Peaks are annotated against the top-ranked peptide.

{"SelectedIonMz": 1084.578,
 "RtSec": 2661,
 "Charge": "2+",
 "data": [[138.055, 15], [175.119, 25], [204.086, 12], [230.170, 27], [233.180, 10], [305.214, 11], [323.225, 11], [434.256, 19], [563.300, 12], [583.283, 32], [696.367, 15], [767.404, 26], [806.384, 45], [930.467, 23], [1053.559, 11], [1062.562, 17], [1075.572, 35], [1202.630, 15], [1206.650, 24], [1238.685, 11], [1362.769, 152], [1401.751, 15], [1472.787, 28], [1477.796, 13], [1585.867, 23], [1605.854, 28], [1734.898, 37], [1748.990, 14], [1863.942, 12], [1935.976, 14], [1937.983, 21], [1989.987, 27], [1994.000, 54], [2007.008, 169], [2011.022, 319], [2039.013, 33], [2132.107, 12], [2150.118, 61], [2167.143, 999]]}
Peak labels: 175.119 = y1 +R; 583.283 = y5; 696.367 = y6 +I; 767.404 = y7 +A; 930.467 = y8 +Y; 1362.769 = y9 +K[TMTpro]; 1477.796 = y10 +D; 1605.854 = y11 +Q; 1734.898 = y12 +E; 434.256 = b1 +[TMTpro]-E; 563.300 = b2 +E; 806.384 = b4 +QD; 1238.685 = b5 +K[TMTpro]; 1401.751 = b6 +Y; 1472.787 = b7 +A; 1585.867 = b8 +I; 1075.572 = prec-H2O++; 305.214 = cleaved tag
Putative peptide: [TMTpro]-EEQDK[TMTpro]YAIGSYTR (almost certain)
Modified residues: a TMTpro tag on the N-terminus and a TMTpro tag on K5; Chemical formula: C83[13C]14H152N20[15N]4O31; Share of listed intensity explained: 23%; Bond coverage: 9 of 12; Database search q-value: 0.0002; Protein: Acetyl-CoA acetyltransferase, mitochondrial (Acat1, P17764); Protein's organism: Rattus norvegicus; Observed mass: 2167.141 Da

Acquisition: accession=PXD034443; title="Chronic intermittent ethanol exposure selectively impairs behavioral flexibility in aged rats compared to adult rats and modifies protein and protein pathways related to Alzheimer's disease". Source organism: Rattus norvegicus. The sample: material: hippocampus; time: young adult (8 weeks old at start); tmt mix: ethanol gavage and water gavage rats; fraction: 21. The peptides result from digestion with trypsin. Instrument: Q Exactive HF.